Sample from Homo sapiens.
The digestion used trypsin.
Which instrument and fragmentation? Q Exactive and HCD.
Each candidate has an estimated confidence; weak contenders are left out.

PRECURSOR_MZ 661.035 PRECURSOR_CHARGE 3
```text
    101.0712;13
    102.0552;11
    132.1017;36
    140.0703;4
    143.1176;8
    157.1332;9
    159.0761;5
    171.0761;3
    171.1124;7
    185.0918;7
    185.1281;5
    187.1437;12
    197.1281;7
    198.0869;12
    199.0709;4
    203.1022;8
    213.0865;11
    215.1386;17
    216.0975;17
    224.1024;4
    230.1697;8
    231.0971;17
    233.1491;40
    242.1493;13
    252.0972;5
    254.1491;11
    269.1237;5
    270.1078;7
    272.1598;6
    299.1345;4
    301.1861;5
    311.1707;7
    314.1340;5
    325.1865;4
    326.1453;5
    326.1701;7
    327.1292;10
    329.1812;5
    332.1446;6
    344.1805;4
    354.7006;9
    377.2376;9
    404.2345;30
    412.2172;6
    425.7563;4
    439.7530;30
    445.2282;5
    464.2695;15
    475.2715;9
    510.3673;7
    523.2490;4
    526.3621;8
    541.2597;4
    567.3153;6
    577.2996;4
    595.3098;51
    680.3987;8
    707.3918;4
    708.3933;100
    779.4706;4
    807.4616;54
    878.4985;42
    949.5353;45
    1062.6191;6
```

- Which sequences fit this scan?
  [TMT6plex]-FSMLVAAIQSAGLTETL
Confidence: 0.99

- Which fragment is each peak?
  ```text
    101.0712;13 immonium Q
    102.0552;11 immonium E
    132.1017;36 y1
    140.0703;4 ?
    143.1176;8 internal VA-CO
    157.1332;9 internal AI-CO
    159.0761;5 internal SA
    171.0761;3 ?
    171.1124;7 internal VA
    185.0918;7 ?
    185.1281;5 internal AI
    187.1437;12 ?
    197.1281;7 ?
    198.0869;12 internal QS-H2O
    199.0709;4 ?
    203.1022;8 internal TE-CO
    213.0865;11 internal TE-H2O
    215.1386;17 y2-H2O
    216.0975;17 internal QS
    224.1024;4 ?
    230.1697;8 cleaved tag
    231.0971;17 internal TE
    233.1491;40 y2
    242.1493;13 internal IQ
    252.0972;5 ?
    254.1491;11 internal GLT-H2O
    269.1237;5 ?
    270.1078;7 ?
    272.1598;6 internal GLT
    299.1345;4 ?
    301.1861;5 ?
    311.1707;7 internal IQS-H2O
    314.1340;5 internal TET-H2O
    325.1865;4 ?
    326.1453;5 ?
    326.1701;7 ?
    327.1292;10 ?
    329.1812;5 internal IQS
    332.1446;6 internal TET
    344.1805;4 y3-H2O
    354.7006;9 ?
    377.2376;9 b1
    404.2345;30 ?
    412.2172;6 ?
    425.7563;4 ?
    439.7530;30 ?
    445.2282;5 y4-H2O
    464.2695;15 b2
    475.2715;9 ?
    510.3673;7 ?
    523.2490;4 ?
    526.3621;8 ?
    541.2597;4 ?
    567.3153;6 a3
    577.2996;4 b3-H2O
    595.3098;51 b3
    680.3987;8 a4
    707.3918;4 ?
    708.3933;100 b4
    779.4706;4 a5
    807.4616;54 b5
    878.4985;42 b6
    949.5353;45 b7
    1062.6191;6 b8
```

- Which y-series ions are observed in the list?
  y1 and y2.

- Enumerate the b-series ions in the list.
  b1, b2, b3, b4, b5, b6, b7 and b8.

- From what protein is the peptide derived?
  Transforming growth factor-beta-induced protein ig-h3 (TGFBI, Q15582), residues 515 to 531.

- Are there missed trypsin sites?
  The peptide contains none.